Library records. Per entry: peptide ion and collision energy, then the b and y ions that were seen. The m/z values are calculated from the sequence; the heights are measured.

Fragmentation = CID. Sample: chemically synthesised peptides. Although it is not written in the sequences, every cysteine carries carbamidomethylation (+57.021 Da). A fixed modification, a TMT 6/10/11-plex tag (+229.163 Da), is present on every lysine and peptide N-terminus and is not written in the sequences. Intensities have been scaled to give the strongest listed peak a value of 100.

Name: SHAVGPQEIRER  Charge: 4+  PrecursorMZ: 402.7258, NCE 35
175.119|3% "y1"
227.634|19% "b2^2+"
263.153|17% "b3^2+"
287.177|24% "y4^2+"
309.838|3% "y7^3+"
312.687|9% "b4^2+"
317.202|2% "b1"
328.846|2% "y8^3+"
341.198|6% "b5^2+"
361.868|4% "y9^3+"
385.547|3% "y10^3+"
453.753|4% "b7^2+"
454.261|30% "b2"
464.254|11% "y7^2+"
478.595|4% "b11^3+"
492.765|100% "y8^2+"
518.275|11% "b8^2+"
525.298|11% "b3"
542.299|59% "y9^2+"
577.817|18% "y10^2+"
624.367|3% "b4"
681.388|1% "b5"

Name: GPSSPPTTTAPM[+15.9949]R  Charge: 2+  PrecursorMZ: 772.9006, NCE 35
287.192|20% "b1"
346.673|2% "y6^2+"
384.244|3% "b2"
419.207|20% "y3"
445.724|2% "y8^2+"
471.276|19% "b3"
490.244|12% "y4"
558.308|100% "b4"
581.282|2% "y11^2+"
591.292|7% "y5"
629.808|3% "y12^2+"
655.361|4% "b5"
692.340|2% "y6"
752.414|10% "b6"
853.462|8% "b7"
890.440|15% "y8"
954.509|14% "b8"
987.493|75% "y9"
1055.557|17% "b9"
1074.525|9% "y10"
1126.594|81% "b10"
1258.610|30% "y12"
1370.682|12% "b12"

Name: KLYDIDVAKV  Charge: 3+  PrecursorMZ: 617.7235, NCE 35
294.218|4% "b1^2+"
350.760|5% "b2^2+"
432.291|7% "b3^2+"
475.344|9% "y2"
489.805|100% "b4^2+"
546.381|31% "y3"
587.428|2% "b1"
603.860|85% "b6^2+"
645.450|26% "y4"
653.395|17% "b7^2+"
688.913|13% "b8^2+"
760.477|14% "y5"
863.576|1% "b3"
873.561|28% "y6"
978.602|3% "b4"
988.588|4% "y7"
1151.651|2% "y8"
1206.714|2% "b6"
1376.819|1% "b8"

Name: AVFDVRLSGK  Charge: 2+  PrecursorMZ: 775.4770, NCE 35
301.207|8% "b1"
376.276|6% "y1"
400.276|8% "b2"
433.297|3% "y2"
444.795|39% "y6^2+"
502.309|3% "y7^2+"
520.329|7% "y3"
547.344|5% "b3"
575.843|1% "y8^2+"
587.843|2% "b9^2+"
625.377|3% "y9^2+"
633.413|11% "y4"
662.371|97% "b4"
761.440|6% "b5"
789.514|3% "y5"
888.583|100% "y6"
917.541|5% "b6"
1003.610|4% "y7"
1030.625|2% "b7"
1117.657|1% "b8"
1150.678|8% "y8"
1174.678|3% "b9"
1249.747|5% "y9"

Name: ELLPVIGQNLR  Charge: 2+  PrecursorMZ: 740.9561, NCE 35
359.213|22% "b1"
472.297|46% "b2"
585.381|65% "b3"
587.326|9% "y5"
682.434|2% "b4"
700.410|6% "y6"
781.502|16% "b5"
799.478|2% "y7"
894.586|11% "b6"
896.531|100% "y8"
951.608|4% "b7"
1009.615|20% "y9"
1079.666|3% "b8"
1122.699|17% "y10"
1193.709|3% "b9"
1306.793|4% "b10"

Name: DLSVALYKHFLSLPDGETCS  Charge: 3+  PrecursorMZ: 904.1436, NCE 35
345.197|5% "b1"
367.128|3% "y3"
458.281|2% "b2"
496.171|3% "y4"
545.313|9% "b3"
553.192|3% "y5"
644.382|9% "b4"
674.916|41% "b8^2+"
681.803|2% "y12^2+"
715.419|10% "b5"
743.445|53% "b9^2+"
765.272|100% "y7"
816.979|62% "b10^2+"
828.503|10% "b6"
860.432|16% "y13^2+"
873.521|81% "b11^2+"
878.356|16% "y8"
917.037|47% "b12^2+"
941.964|3% "y14^2+"
965.388|26% "y9"
973.579|93% "b13^2+"
991.566|5% "b7"
1022.106|2% "b14^2+"
1078.472|9% "y10"
1079.619|55% "b15^2+"
1108.130|7% "b16^2+"
1172.651|33% "b17^2+"
1183.617|3% "y19^2+"
1223.175|10% "b18^2+"
1225.541|5% "y11"
1348.824|3% "b8"
1362.599|5% "y12"

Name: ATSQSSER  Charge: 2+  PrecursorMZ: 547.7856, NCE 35
175.119|39% "y1"
301.207|26% "b1"
304.162|7% "y2"
347.162|2% "y6^2+"
391.194|8% "y3"
397.686|3% "y7^2+"
402.255|32% "b2"
478.226|10% "y4"
489.287|18% "b3"
606.284|3% "y5"
617.346|49% "b4"
693.316|20% "y6"
704.378|46% "b5"
791.410|27% "b6"
794.364|39% "y7"
920.452|100% "b7"

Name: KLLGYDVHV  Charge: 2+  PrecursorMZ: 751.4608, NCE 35
255.145|7% "y2"
354.214|7% "y3"
458.250|5% "y8^2+"
469.241|1% "y4"
517.344|2% "b5^2+"
574.858|57% "b6^2+"
587.428|5% "b1"
624.392|35% "b7^2+"
632.304|1% "y5"
689.325|3% "y6"
692.921|100% "b8^2+"
700.512|3% "b2"
802.409|2% "y7"
813.596|4% "b3"
870.618|1% "b4"
915.493|2% "y8"
1033.681|4% "b5"
1148.708|25% "b6"
1247.776|24% "b7"

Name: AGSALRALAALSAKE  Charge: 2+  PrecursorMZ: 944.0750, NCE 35
301.207|4% "b1"
358.229|4% "b2"
445.261|6% "b3"
505.318|19% "y2"
516.298|14% "b4"
520.824|6% "b9^2+"
556.343|5% "b10^2+"
576.355|13% "y3"
612.885|4% "b11^2+"
629.382|14% "b5"
656.401|6% "b12^2+"
663.387|38% "y4"
686.430|3% "y11^2+"
691.919|7% "b13^2+"
721.948|8% "y12^2+"
765.464|4% "y13^2+"
776.472|20% "y5"
785.483|19% "b6"
793.975|9% "y14^2+"
847.509|34% "y6"
856.520|41% "b7"
870.548|100% "b14^2+"
918.546|25% "y7"
969.604|9% "b8"
1031.630|14% "y8"
1040.641|13% "b9"
1102.667|27% "y9"
1111.678|17% "b10"
1224.763|25% "b11"
1258.768|4% "y10"
1311.795|10% "b12"
1371.852|3% "y11"
1382.832|19% "b13"
1442.889|2% "y12"
1529.921|2% "y13"
1586.943|6% "y14"

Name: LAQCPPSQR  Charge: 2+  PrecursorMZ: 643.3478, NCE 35
303.178|3% "y2"
343.254|38% "b1"
372.677|2% "y6^2+"
390.210|3% "y3"
414.291|33% "b2"
472.224|2% "y8^2+"
487.262|8% "y4"
542.350|42% "b3"
584.315|72% "y5"
702.381|100% "b4"
744.346|29% "y6"
799.433|7% "b5"
872.404|27% "y7"
896.486|1% "b6"
943.441|74% "y8"
983.518|10% "b7"
1111.577|18% "b8"

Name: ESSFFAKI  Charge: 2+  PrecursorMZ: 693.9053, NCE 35
446.245|29% "b2"
489.360|20% "y2"
514.803|7% "y7^2+"
533.277|16% "b3"
560.397|23% "y3"
628.358|100% "b7^2+"
707.465|24% "y4"
827.414|24% "b5"
854.534|17% "y5"
898.451|20% "b6"
941.566|37% "y6"

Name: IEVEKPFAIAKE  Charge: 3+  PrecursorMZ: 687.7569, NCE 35
343.254|14% "b1"
472.297|28% "b2"
502.803|2% "y7^2+"
505.318|16% "y2"
529.337|100% "b5^2+"
571.365|13% "b3"
576.355|38% "y3"
577.863|9% "b6^2+"
651.397|54% "b7^2+"
681.431|38% "y8^2+"
689.440|2% "y4"
700.408|32% "b4"
743.458|31% "b9^2+"
745.953|17% "y9^2+"
760.477|23% "y5"
778.976|18% "b10^2+"
795.487|32% "y10^2+"
860.008|51% "y11^2+"
907.545|10% "y6"
957.605|1% "b11^2+"
1004.598|75% "y7"
1057.666|8% "b5"
1301.787|1% "b7"
1361.856|1% "y8"
1372.824|1% "b8"
1485.908|3% "b9"
1556.945|1% "b10"